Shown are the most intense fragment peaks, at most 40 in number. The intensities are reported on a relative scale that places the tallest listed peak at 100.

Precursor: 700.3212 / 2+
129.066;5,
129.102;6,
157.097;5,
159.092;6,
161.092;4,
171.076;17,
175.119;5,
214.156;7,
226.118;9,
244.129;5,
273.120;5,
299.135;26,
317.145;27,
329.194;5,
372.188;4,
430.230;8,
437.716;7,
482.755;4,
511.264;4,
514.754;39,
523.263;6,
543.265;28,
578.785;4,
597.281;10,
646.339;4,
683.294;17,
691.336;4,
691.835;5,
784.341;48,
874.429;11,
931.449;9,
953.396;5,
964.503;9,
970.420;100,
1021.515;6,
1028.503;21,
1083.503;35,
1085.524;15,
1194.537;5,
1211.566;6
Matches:
* STQIWTC(cam)NSFR | 99%
Matched intensity: 59%
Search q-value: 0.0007
Protein: Ectonucleotide pyrophosphatase/phosphodiesterase family member 3 (Enpp3, P97675)
Taxon: Rattus norvegicus
Neutral mass: 1398.628 Da
Order not shown by the fragments: S1-T2, N8-F10
Peak annotations: 970.420 -> y7+, 784.341 -> y6+, 1083.503 -> y8+, 317.145 -> b3+, 299.135 -> b3-H2O+, 683.294 -> y5+, 171.076 -> b2-H2O+, 597.281 -> y9-H2O++, 430.230 -> b4+, 523.263 -> y4+, 1211.566 -> y9+, 159.092 -> imm W, 1194.537 -> y9-NH3+, 175.119 -> y1+, 953.396 -> y7-NH3+, 161.092 -> a2+
Another precursor seems to contribute: GVSAGPGPMGLM(ox)GPR, 2+, precursor 700.35. Ions: 157.097 -> b2+, 244.129 -> b3+, 329.194 -> y3+, 372.188 -> b5+, 646.339 -> y6+, 874.429 -> y8+, 931.449 -> y9+, 1028.503 -> y10+, 1085.524 -> y11+

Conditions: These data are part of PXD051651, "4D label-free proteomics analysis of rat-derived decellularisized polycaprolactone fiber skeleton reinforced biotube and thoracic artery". The sample was sourced from Rattus norvegicus. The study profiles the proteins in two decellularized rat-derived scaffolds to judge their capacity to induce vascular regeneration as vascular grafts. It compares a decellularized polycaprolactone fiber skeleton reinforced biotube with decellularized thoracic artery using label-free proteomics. Digestion of the proteins employed trypsin. The spectra come from Orbitrap Fusion, and fragmentation was by HCD.